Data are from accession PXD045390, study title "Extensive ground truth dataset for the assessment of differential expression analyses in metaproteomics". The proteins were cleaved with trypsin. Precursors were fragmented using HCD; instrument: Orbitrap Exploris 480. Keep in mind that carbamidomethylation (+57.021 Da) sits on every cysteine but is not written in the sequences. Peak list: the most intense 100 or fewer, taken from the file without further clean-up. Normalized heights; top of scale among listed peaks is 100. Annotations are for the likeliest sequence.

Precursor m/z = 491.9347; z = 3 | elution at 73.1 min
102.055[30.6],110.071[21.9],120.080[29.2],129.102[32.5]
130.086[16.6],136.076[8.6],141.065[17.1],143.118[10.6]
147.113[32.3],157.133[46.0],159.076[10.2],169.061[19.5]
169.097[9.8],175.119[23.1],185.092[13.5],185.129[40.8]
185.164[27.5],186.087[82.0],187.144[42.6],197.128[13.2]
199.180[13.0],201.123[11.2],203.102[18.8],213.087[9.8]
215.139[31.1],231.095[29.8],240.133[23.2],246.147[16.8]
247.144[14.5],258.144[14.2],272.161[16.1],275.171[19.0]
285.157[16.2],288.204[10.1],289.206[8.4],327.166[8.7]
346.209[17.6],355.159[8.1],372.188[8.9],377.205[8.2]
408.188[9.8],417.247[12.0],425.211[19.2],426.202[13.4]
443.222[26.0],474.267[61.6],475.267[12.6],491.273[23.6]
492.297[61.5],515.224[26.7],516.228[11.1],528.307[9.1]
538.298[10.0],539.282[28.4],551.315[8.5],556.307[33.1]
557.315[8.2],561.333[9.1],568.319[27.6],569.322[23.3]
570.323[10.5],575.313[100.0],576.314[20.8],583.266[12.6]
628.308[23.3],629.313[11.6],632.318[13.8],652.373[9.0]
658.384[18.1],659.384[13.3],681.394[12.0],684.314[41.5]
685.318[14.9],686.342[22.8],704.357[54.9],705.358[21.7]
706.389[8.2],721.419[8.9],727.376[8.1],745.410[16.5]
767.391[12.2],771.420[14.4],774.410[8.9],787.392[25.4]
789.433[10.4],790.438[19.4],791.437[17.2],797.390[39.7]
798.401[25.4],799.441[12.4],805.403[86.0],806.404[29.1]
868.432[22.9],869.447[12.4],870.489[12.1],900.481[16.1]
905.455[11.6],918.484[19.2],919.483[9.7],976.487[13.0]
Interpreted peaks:
ion	m/z
y1 +K	147.113
y3 +GA	275.171
y4 +A	346.209
y5 +A	417.247
y6 +G	474.267
y7 +T	575.313
y8 +E	704.357
y9 +T	805.403
y10 +I	918.484
b2 +AN	186.087
b3 +V	285.157
b4 +S	372.188
b5 +A	443.222
b6 +I	556.307
y1-H2O	129.102
y1-NH3	130.086
y2-NH3	201.123
y3-NH3	258.144
y8-H2O	686.342
y9-H2O	787.392
y10-H2O	900.481
b2-NH3	169.061
b4-NH3	355.159
b5-H2O	425.211
b5-NH3	426.202
b6-H2O	538.298
b6-NH3	539.282
b7-NH3	652.373
SA-H2O internal	141.065
AI-CO internal	157.133
SA internal	159.076
AI internal	185.129
IT-CO internal	187.144
IT-H2O internal	197.128
IT internal	215.139
SAI internal	272.161
imm(E)	102.055
y6 iso1	475.267
b6 iso1	557.315
y7 iso1	576.314
y8 iso1	705.358
y9 iso1	806.404
y10 iso1	919.483
Call: ANVSAIITETGAAGAK [0.99]
Modified residues: none
Mass error: -0.8 ppm
Share of listed intensity explained: 55%
Backbone bonds with an ion: 13 of 15
Neutral mass: 1472.782 Da
Order not shown by the fragments: A1-N2, G14-A15